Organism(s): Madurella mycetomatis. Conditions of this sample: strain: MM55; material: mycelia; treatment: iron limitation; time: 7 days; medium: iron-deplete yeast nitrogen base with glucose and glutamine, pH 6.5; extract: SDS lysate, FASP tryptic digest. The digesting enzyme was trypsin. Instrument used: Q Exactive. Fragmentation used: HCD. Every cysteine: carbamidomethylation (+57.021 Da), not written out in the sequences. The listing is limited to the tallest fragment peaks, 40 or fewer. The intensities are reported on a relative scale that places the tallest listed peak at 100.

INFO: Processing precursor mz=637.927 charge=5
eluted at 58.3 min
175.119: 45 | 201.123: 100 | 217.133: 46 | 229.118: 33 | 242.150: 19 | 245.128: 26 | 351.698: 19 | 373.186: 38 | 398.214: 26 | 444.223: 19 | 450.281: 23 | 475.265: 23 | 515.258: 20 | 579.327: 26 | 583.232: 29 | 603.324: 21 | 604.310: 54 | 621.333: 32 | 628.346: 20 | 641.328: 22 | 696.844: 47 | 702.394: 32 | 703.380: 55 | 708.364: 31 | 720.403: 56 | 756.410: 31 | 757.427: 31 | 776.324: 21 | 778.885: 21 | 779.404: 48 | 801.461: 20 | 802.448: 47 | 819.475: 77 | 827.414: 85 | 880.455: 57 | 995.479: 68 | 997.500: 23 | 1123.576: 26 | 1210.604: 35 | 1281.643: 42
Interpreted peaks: y1 175.12, y3 450.28, y4 579.33, y5 708.36, y6 779.40, y7 880.46, y8 995.48, y9 1123.58, y10 1210.60, y11 1281.64, y11++ 641.33, y13++ 778.89, y14++ 827.41, b2 242.15, b5 621.33, b6 720.40, b7 819.48, y3-NH3++ 217.13, y12-NH3++ 696.84, b4-NH3 475.27, b5-H2O 603.32, b5-NH3 604.31, b6-H2O 702.39, b6-NH3 703.38, b6-H2O++ 351.70, b7-H2O 801.46, b7-NH3 802.45, int EV-CO 201.12, int EV 229.12, int PF 245.13, int PFQ 373.19, int PFQA 444.22
Sequences that fit:
  QLLHEVVIQEDLDPFQASKDTAEEFKR	99%
Modifications: none
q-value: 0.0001
Protein's organism: Madurella mycetomatis
Observed mass: 3184.599 Da
Residues whose order the peaks leave open: Q1-L2, L3-E5, I8-D13, F15-Q16, F25-K26